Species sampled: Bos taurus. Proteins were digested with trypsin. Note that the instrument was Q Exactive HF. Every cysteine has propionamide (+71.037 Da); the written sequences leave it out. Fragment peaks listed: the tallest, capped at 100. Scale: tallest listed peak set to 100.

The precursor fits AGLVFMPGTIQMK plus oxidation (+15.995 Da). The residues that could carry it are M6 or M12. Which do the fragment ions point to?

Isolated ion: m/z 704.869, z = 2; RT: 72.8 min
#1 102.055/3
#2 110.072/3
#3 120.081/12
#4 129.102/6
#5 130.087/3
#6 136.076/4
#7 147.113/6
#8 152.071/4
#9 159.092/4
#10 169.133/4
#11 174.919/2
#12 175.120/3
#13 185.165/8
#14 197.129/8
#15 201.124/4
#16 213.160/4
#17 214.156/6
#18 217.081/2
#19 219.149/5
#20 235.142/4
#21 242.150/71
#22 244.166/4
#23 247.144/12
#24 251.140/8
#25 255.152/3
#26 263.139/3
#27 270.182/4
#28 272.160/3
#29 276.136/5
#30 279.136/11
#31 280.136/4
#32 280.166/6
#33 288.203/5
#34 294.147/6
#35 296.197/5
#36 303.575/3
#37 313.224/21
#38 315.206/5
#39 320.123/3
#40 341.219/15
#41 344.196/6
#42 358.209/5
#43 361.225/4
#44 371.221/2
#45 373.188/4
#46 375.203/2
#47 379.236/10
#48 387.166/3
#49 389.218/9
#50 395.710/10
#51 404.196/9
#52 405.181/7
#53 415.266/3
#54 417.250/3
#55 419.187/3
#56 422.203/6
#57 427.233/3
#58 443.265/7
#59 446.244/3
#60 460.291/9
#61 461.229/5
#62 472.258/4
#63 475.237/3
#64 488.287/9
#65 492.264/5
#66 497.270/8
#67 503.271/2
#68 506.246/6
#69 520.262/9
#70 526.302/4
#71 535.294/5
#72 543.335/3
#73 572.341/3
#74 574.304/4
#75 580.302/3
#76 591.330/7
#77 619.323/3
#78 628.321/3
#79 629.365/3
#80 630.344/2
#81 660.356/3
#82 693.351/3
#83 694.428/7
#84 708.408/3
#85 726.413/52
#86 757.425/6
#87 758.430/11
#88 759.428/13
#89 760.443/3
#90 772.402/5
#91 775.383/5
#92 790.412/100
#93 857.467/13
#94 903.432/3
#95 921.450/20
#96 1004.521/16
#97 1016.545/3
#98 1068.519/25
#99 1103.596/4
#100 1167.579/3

Ion(s) y7++ at 395.710, y3 at 422.203 and y7 at 790.412: match for M12, no match for M6. The site is M12, and the peptide is written AGLVFMPGTIQM[+15.9949]K.

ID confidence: 0.99
Matched peaks:
y1 147.113
y2 294.147
y3 422.203
y4 535.294
y6 693.351
y7 790.412
y7++ 395.710
y8 921.450
y8++ 461.229
y9 1068.519
y10 1167.579
b3 242.150
b4 341.219
b5 488.287
b6 619.323
y1-H2O 129.102
y1-NH3 130.087
y2-H2O 276.136
y3-CH4SO 358.209
y3-H2O 404.196
y3-NH3 405.181
y5-CH4SO 572.341
y7-CH4SO 726.413
y7-H2O 772.402
y8-H2O 903.432
y9-CH4SO 1004.521
y10-CH4SO 1103.596
y12-H2O++ 660.356
a3 214.156
a4 313.224
a5 460.291
a6 591.330
int(LV-CO) 185.165
int(LV) 213.160
int(VF-CO) 219.149
int(VF) 247.144
int(GLV) 270.182
int(GTI) 272.160
int(MPGT) 387.166
int(GLVF) 417.250
int(VFMP) 475.237
int(PGTIQ) 497.270
F immonium 120.081